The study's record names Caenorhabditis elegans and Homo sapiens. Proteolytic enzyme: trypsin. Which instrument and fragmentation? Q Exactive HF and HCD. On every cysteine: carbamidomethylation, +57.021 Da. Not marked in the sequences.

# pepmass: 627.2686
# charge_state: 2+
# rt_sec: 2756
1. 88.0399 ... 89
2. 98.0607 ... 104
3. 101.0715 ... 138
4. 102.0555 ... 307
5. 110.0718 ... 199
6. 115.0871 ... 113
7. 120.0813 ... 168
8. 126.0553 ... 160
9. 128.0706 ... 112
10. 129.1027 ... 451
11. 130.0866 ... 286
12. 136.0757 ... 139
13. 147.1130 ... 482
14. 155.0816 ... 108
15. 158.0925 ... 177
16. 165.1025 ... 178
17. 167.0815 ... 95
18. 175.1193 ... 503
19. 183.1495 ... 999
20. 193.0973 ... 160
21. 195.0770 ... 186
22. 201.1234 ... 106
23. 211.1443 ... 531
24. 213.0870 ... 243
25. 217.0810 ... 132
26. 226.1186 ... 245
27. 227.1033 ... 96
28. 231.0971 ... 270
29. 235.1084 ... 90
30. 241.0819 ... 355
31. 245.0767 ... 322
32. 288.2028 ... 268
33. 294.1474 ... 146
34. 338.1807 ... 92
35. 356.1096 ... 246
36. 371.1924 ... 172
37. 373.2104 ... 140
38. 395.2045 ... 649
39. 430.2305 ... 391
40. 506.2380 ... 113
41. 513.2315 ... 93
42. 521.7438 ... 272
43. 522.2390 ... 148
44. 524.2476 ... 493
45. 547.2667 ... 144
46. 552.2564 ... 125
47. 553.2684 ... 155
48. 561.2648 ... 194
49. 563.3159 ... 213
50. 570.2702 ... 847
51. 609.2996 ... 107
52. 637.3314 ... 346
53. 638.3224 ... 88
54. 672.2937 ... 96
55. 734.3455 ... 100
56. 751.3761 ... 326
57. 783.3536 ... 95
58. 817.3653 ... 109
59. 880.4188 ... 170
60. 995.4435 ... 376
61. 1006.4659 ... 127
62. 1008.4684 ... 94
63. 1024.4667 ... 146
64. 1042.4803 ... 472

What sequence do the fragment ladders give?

The precursor appears at m/z 627.2686 with charge 2+; its neutral mass is 1252.523 Da.

From a start of water plus a proton (19.018), the y ions read from the C-terminal end:
y1 175.1193: +156.1015 = R
y2 338.1807: +163.0614 = Y
y3 395.2045: +57.0238 = G
y4 524.2476: +129.0431 = E
y5 637.3314: +113.0838 = L/I
y6 751.3761: +114.0447 = N
y7 880.4188: +129.0427 = E
y8 995.4435: +115.0247 = D
End of the y ladder to MH+: 258.09 = possibly E + E

That gives [258.09 Da]DENLEGYR; these steps do not settle the rest. Leu and Ile weigh the same, so both are written L.

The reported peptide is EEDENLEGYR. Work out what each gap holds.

The gap of 258.09 is EE, calculated 258.085.
The peptide's calculated mass is 1252.521 Da.

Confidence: firm
Peak assignments:
  88.0399 D immonium
  102.0555 a1
  136.0757 Y immonium
  158.0925 y1-NH3
  175.1193 y1
  231.0971 a2
  241.0819 b2-H2O
  338.1807 y2
  356.1096 b3-H2O
  395.2045 y3
  506.2380 y4-H2O
  524.2476 y4
  637.3314 y5
  734.3455 y6-NH3
  751.3761 y6
  880.4188 y7
  995.4435 y8